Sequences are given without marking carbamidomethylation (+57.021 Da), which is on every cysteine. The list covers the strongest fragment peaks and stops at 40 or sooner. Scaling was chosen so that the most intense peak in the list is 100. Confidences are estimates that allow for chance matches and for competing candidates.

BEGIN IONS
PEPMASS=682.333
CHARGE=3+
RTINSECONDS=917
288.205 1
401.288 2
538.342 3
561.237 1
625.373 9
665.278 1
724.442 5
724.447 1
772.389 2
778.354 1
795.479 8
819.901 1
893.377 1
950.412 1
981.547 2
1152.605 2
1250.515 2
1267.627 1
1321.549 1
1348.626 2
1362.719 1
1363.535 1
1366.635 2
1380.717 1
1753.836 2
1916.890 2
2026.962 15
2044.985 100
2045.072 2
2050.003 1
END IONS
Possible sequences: {"KYDEELDGNGEAVSHLLR": "99%"}
Modified residues: none
Calculated monoisotopic mass: 2043.9861 Da
Intensity explained: 83%
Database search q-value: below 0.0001
Species: Akkermansia muciniphila
Precursor neutral mass: 2043.977 Da
Explained peaks:
precursor: 2044.985
y5: 625.373
y7: 795.479
y4: 538.342
y9: 981.547
y11: 1152.605
b11: 1250.515
y17: 1916.890
y16: 1753.836
y3: 401.288
b10²⁺: 561.237
b7: 893.377
y12: 1267.627
b8: 950.412
b6: 778.354
b12: 1321.549
y2: 288.205
y13: 1380.717
b5: 665.278
y15²⁺: 819.901
y6: 724.447
y13-H2O: 1362.719

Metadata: Sample: Akkermansia muciniphila ATCC BAA-835. Digestion of the proteins employed trypsin. The measurements were made on timsTOF Pro.